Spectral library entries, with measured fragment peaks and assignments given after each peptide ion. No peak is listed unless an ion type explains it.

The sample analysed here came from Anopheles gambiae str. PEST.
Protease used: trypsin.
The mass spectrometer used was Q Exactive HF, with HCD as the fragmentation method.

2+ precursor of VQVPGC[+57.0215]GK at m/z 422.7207
70.066 11 imm. P
72.082 100 imm. V
84.045 4 imm. Q-NH3
84.082 9 imm. K-NH3
129.103 13 y1-H2O
130.087 3 y1-NH3
133.044 2 imm. C(cam)
147.113 8 y1
197.127 2 internal-VP
200.140 10 a2
204.134 3 y2
211.108 24 b2-NH3
228.135 83 b2
315.112 13 internal-PGC[+57.0215]
327.201 3 b3
364.167 10 y3
372.133 3 internal-PGC[+57.0215]G
518.240 81 y5
617.306 20 y6
Certainty: very high, 98%

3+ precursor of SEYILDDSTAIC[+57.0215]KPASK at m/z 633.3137
136.075 100 imm. Y
189.087 75 a2
216.134 10 y2-H2O
217.082 95 b2
229.116 4 internal-LD
231.062 4 internal-DD
234.144 12 y2
249.159 57 internal-YI-CO
277.154 25 internal-YI
289.132 12 internal-C[+57.0215]K
344.145 7 internal-LDD
380.145 52 b3
402.235 61 y4
530.327 14 y5
531.780 11 y10(2+)
589.297 13 y11(2+)
646.807 20 y12(2+)
690.354 42 y6
703.351 37 y13(2+)
759.890 15 y14(2+)
803.441 30 y7
841.418 14 y15(2+)
874.484 31 y8
975.519 12 y9
1062.554 16 y10
1177.605 8 y11
1292.607 15 y12
1405.688 11 y13
Certainty: very high, 99%

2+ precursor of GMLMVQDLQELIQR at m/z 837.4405
161.074 12 a2
175.118 15 y1
189.070 21 b2
302.153 100 b3
416.261 24 y3
899.526 48 y7
1014.553 66 y8
1142.606 69 y9
1241.665 26 y10
Certainty: very high, 99%